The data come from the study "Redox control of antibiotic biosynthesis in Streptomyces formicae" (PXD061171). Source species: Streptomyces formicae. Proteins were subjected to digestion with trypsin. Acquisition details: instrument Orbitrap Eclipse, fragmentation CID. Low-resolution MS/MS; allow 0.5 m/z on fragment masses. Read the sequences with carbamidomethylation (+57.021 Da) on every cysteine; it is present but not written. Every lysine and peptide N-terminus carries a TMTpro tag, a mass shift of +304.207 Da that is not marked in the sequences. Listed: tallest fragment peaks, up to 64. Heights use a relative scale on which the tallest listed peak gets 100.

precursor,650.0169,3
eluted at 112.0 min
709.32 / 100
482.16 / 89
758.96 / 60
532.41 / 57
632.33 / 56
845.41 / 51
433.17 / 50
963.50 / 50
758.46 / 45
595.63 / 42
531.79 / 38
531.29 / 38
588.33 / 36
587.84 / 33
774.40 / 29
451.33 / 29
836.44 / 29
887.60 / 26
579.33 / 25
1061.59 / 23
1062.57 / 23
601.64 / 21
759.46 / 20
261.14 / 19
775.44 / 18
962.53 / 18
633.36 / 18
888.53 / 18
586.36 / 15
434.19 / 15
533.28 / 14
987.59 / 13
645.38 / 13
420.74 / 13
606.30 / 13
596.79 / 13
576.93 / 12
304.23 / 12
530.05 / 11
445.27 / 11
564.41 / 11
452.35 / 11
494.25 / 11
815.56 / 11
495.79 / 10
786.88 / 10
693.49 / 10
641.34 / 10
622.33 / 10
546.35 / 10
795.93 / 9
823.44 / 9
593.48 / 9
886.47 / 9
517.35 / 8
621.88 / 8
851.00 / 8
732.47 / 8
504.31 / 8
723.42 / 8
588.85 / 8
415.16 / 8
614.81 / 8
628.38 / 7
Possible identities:
* QLWDDVLELVEER (confidence 0.99)
Monoisotopic mass: 1947.0274 Da
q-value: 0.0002
From protein: DUF262 domain-containing protein (KY5_6031, A0A291QH59)
Protein's organism: Streptomyces formicae
Precursor neutral mass: 1947.029 Da
Order not fixed by the main ion series: Q1-L2, E12-R13
Annotation:
709.32 / 100 b(9) 2+
482.16 / 89 ?
758.96 / 60 ?
532.41 / 57 y(4)
632.33 / 56 ?
845.41 / 51 ?
433.17 / 50 y(3)
963.50 / 50 ?
758.46 / 45 y(12) 2+ or b(10) 2+
595.63 / 42 ?
531.79 / 38 ?
531.29 / 38 b(6) 2+
588.33 / 36 ?
587.84 / 33 b(7) 2+
774.40 / 29 y(6)
451.33 / 29 ?
836.44 / 29 ?
887.60 / 26 y(7) or b(12) 2+
579.33 / 25 ?
1061.59 / 23 b(6)
1062.57 / 23 ?
601.64 / 21 ?
759.46 / 20 ?
261.14 / 19 ?
775.44 / 18 y(6) isotope
962.53 / 18 b(5)
633.36 / 18 ?
888.53 / 18 ?
586.36 / 15 ?
434.19 / 15 y(3) isotope
533.28 / 14 y(4) isotope
987.59 / 13 ?
645.38 / 13 y(5)
420.74 / 13 ?
606.30 / 13 ?
596.79 / 13 ?
576.93 / 12 ?
304.23 / 12 y(2)
530.05 / 11 ?
445.27 / 11 ?
564.41 / 11 ?
452.35 / 11 ?
494.25 / 11 y(8) 2+
815.56 / 11 ?
495.79 / 10 ?
786.88 / 10 ?
693.49 / 10 ?
641.34 / 10 ?
622.33 / 10 ?
546.35 / 10 b(2)
795.93 / 9 ?
823.44 / 9 ?
593.48 / 9 ?
886.47 / 9 ?
517.35 / 8 ?
621.88 / 8 ?
851.00 / 8 ?
732.47 / 8 b(3)
504.31 / 8 ?
723.42 / 8 ?
588.85 / 8 ?
415.16 / 8 y(3)-H2O
614.81 / 8 ?
628.38 / 7 y(5)-NH3